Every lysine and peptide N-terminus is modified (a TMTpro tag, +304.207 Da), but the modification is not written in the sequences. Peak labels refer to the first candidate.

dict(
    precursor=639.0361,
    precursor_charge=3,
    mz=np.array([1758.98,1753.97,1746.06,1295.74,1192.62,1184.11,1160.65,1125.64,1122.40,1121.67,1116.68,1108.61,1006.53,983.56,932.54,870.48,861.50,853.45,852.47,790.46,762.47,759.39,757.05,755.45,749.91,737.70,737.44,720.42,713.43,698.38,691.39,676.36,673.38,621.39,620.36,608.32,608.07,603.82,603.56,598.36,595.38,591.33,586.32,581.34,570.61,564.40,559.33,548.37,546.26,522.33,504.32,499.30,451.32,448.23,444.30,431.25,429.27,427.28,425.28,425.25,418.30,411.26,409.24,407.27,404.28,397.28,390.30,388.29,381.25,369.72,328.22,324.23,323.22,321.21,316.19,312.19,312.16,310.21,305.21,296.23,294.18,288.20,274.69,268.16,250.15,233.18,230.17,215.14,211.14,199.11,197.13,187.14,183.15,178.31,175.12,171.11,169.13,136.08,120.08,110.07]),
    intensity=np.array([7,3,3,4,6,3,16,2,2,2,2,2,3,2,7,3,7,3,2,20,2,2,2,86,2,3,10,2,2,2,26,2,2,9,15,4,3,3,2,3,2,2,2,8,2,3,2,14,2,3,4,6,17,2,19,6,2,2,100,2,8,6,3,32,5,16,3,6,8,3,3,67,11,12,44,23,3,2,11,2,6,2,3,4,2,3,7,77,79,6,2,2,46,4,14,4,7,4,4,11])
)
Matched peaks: 175.12 y1 +R, 444.30 y3 +LR, 559.33 y4 +D, 755.45 y6 +PV, 870.48 y7 +D, 983.56 y8 +L, 1125.64 y10 +AA, 1295.74 y12 +AV, 418.30 b1 +I, 620.36 b3 +SD, 691.39 b4 +A, 790.46 b5 +V, 861.50 b6 +A, 932.54 b7 +A, 1160.65 b9 +LD, 427.28 y3-NH3, 737.44 y6-H2O, 369.72 y6-NH3 2+, 852.47 y7-H2O, 853.45 y7-NH3, 1108.61 y10-NH3, 390.30 a1, 762.47 a5, 312.16 int DPV, 581.34 int PVDLR, 305.21 tag ion
Proposed sequence: ISDAVAALDPVDLRR
P(correct): 98%
Modifications: only the fixed ones; Molecular formula: C77[13C]7H144N22[15N]2O26; Monoisotopic mass: 1914.0859 Da; Precursor error: +0.3 ppm; Share of listed intensity explained: 27%; Backbone bonds with an ion: 11 of 14; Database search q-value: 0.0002; From protein: Myomesin 2 (Myom2, Q14BI5); Location: 471-485

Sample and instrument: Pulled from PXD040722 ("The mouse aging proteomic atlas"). Taxon: Mus musculus. Sample details: strain: C57BL/6J; genotype: wild type; mixed in run: ages 6, 15, 24 and 30 months. Protease used: trypsin. Measured on Orbitrap Fusion Lumos.